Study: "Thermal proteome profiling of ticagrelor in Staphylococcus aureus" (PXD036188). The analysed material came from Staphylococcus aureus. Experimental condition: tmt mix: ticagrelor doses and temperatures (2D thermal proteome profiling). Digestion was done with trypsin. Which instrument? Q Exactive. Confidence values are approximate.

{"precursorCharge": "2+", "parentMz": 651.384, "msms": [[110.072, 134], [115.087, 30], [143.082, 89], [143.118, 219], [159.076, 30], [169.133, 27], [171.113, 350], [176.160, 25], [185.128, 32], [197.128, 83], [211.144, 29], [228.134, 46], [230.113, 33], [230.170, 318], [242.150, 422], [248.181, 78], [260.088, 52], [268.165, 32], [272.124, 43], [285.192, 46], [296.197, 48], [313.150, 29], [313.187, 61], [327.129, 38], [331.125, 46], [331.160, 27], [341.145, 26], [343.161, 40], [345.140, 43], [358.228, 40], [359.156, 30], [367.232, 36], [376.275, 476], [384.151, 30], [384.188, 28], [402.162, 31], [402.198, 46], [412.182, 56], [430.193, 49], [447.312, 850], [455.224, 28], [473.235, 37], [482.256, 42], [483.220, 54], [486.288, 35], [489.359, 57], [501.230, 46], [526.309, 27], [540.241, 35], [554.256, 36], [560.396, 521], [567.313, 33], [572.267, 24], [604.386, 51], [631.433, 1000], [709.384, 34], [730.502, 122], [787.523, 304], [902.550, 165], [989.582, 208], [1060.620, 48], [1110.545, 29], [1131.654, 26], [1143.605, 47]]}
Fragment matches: y1 376.275; y2 447.312; y3 560.396; y4 631.433; y5 730.502; y6 787.523; y7 902.550; y8 989.582; y9 1060.620; y10 1131.654; b2 171.113; b3 242.150; b4 313.187; b7 572.267; y8-H2O++ 486.288; b7-H2O 554.256; a2 143.118; a4 285.192; int AA-CO 115.087; int AA 143.082; int AS 159.076; int IA 185.128; int GVA 228.134; int AAS 230.113; int SDG 260.088; int DGV 272.124; int ASDG 331.125; int DGVA 343.161; int AASD 345.140; int SDGV 359.156; intact tag 230.170
Candidates:
1. GIAASDGVAIAK(tmt) (99%)
Calculated monoisotopic mass: 1300.7554 Da | Explained intensity: 80% | Bonds covered: 10 of 11 | Measured neutral mass: 1300.753 Da | Residues whose order the peaks leave open: G1-I2